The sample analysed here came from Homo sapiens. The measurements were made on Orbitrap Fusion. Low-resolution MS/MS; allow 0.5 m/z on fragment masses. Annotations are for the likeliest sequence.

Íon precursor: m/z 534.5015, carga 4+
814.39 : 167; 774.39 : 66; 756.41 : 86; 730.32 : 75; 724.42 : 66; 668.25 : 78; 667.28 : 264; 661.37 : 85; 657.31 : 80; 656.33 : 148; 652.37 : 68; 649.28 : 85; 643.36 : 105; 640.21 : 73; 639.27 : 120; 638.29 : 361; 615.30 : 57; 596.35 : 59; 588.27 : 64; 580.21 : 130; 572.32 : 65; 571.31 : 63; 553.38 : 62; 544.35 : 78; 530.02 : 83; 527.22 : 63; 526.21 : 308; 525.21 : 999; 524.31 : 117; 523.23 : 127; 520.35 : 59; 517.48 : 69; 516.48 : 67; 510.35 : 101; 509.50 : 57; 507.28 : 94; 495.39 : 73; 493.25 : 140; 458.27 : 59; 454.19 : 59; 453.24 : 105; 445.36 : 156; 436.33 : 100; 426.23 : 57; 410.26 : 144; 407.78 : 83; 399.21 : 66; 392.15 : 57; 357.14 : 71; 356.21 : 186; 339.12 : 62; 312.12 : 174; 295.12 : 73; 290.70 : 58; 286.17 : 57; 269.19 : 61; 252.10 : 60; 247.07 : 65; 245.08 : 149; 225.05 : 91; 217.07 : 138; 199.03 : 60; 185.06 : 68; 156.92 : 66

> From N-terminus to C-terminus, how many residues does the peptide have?
Length: 18 residues.

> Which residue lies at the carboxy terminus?
Residue: lysine (K).

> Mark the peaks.
y2 = 269.19, y3 = 356.21, y4 = 493.25, y5 = 580.21, y6 = 667.28, y7 = 814.39, y7 2+ = 407.78, b2 = 295.12, b3 = 410.26, b4 = 525.21, b5 = 638.29, b6 = 774.39, b7 2+ = 445.36, b9 2+ = 553.38, b11 2+ = 661.37, y2-NH3 = 252.10, y3-NH3 = 339.12, y6-H2O = 649.28, b3-H2O = 392.15, b6-H2O = 756.41, p-H2O 4+ = 530.02, b4 M+1 = 526.21, b5 M+1 = 639.27, y6 M+1 = 668.25

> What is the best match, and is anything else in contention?
1) R[Label:13C(6)15N(4)]QDDIK[Label:13C(6)15N(2)]DESSEFSSHSNK[Label:13C(6)15N(2)]: 0.99